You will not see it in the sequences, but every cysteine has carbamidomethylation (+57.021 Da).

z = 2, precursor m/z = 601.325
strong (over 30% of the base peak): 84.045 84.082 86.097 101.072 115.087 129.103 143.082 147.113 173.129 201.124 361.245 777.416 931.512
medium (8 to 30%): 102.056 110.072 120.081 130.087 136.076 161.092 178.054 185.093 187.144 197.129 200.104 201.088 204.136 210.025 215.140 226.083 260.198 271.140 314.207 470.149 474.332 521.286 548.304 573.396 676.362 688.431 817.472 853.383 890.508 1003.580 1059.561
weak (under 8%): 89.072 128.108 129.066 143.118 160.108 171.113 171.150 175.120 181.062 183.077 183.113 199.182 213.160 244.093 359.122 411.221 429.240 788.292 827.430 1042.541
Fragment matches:
m/z 86.097: imm. L/I
m/z 101.072: imm. Q
m/z 147.113: y1
m/z 115.087: a2
m/z 129.103: y1-H2O
m/z 84.045: imm. E-H2O
m/z 931.512: y8
m/z 84.082: imm. K-NH3
m/z 361.245: y3
m/z 143.082: b2
m/z 130.087: y1-NH3
m/z 474.332: y4
m/z 817.472: y7
m/z 314.207: internal VLT
m/z 521.286: y9-H2O^2
m/z 688.431: y6
m/z 260.198: y2
m/z 573.396: y5
m/z 215.140: internal LT
m/z 200.104: internal AQ
m/z 271.140: b3
m/z 187.144: internal LT-CO
m/z 197.129: internal LT-H2O
m/z 226.083: internal NE-H2O
m/z 102.056: imm. E
m/z 1059.561: y9
m/z 1042.541: y9-NH3
m/z 244.093: internal NE
m/z 359.122: internal NED
m/z 213.160: internal VL
Suggested sequence: AAQNEDVLTLK
P(correct): 99%
Mods: none
Molecular formula: C51H88N14O19
Calculated mass: 1200.6350 Da
Cleavages seen: 9 of 10
From protein: DNA sliding clamp PCNA (FUG_LOCUS257833, A0A4E9DPA1)
Neutral mass: 1200.635 Da
Residues whose order the peaks leave open: none

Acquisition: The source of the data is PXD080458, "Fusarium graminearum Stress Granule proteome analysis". Sample organism: Fusarium graminearum. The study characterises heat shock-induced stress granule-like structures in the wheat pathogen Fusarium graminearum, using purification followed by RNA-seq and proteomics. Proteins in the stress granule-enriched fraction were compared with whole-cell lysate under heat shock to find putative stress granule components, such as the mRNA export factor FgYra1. Conditions of this sample: extract: stress granule-enriched fraction. The protease used was trypsin. Note that the instrument was Q Exactive.